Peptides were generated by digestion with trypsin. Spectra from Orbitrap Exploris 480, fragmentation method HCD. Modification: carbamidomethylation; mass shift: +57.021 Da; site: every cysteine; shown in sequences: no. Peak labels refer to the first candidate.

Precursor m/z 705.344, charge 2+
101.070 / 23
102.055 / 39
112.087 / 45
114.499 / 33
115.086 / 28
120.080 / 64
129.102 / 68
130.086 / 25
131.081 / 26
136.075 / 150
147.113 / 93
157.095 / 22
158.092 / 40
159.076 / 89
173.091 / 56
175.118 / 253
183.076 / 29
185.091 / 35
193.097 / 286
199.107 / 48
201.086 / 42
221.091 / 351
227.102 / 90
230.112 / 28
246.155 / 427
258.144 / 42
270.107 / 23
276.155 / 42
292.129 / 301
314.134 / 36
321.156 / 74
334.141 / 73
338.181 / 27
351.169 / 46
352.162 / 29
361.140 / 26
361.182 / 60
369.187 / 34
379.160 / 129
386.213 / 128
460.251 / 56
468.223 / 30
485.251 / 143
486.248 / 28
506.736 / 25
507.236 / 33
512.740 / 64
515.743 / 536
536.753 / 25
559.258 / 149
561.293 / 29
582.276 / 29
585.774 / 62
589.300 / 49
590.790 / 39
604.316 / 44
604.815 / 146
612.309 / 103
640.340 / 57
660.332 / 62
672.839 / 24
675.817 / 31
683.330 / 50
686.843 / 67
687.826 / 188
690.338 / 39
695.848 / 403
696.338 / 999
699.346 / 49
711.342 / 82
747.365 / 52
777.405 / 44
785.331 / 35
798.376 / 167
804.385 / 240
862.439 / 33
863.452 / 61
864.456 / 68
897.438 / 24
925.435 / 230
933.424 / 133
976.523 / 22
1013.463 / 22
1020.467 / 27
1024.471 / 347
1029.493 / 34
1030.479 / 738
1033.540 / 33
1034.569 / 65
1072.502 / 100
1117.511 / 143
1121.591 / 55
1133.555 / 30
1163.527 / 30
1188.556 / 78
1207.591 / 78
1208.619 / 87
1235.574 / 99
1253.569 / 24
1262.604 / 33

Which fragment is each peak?
- a1, 101.070
- Imm-E, 102.055
- Imm-R-NH3, 112.087
- Imm-F, 120.080
- Imm-Y, 136.075
- y1-NH3, 158.092
- y1, 175.118
- b2, 230.112
- internal PES, 314.134
- y2-NH3, 321.156
- y2, 338.181
- b3-NH3, 369.187
- b3, 386.213
- y3-NH3, 468.223
- y3, 485.251
- y8^2, 512.740
- b9^2, 536.753
- y9-NH3^2, 582.276
- y9^2, 590.790
- b5, 612.309
- precursor-H2O^2, 696.338
- b6, 699.346
- y5, 711.342
- y6, 798.376
- a8, 897.438
- b8, 925.435
- y8, 1024.471
- b9, 1072.502
- b10, 1235.574

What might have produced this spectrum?
QTRPESPEFYR
Confidence: almost certain

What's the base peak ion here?
You are looking at precursor-H2O^2 at m/z 696.338, which corresponds to the whole peptide after loss of water.

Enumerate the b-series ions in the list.
b2, b3, b5, b6, b8, b9 and b10.